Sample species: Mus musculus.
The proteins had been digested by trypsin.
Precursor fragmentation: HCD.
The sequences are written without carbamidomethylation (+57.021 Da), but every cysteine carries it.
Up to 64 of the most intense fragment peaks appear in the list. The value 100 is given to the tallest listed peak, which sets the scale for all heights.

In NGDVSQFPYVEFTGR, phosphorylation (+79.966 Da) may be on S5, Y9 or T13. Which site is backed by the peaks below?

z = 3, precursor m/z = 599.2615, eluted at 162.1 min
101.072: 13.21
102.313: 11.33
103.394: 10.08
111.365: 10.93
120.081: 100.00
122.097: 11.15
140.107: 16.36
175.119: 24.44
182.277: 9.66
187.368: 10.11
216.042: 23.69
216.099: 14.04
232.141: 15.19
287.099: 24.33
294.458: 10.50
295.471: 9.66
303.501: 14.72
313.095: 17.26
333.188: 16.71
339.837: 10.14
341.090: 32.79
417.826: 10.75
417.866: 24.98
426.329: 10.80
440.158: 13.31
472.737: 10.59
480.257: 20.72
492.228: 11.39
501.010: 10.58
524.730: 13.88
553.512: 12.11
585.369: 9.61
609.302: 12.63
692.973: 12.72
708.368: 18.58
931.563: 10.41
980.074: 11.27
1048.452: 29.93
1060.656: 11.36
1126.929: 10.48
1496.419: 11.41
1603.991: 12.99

Modification at Y9 explains y8^2 at 524.730 and y8 at 1048.452; modification at S5 does not. The modification must be on Y9, not on T13, to fit y3 at 333.188, y4 at 480.257 and y6 at 708.368. Y9 bears the modification, and the peptide is NGDVSQFPY[Phospho]VEFTGR.

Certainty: 0.99
Explained peaks:
mz,ion
101.072,imm. Q
120.081,imm. F
175.119,y1
216.042,imm. Y(ph)
232.141,y2
287.099,b3
333.188,y3
440.158,PY[Phospho]V internal
480.257,y4
524.730,y8^2
609.302,y5
708.368,y6
1048.452,y8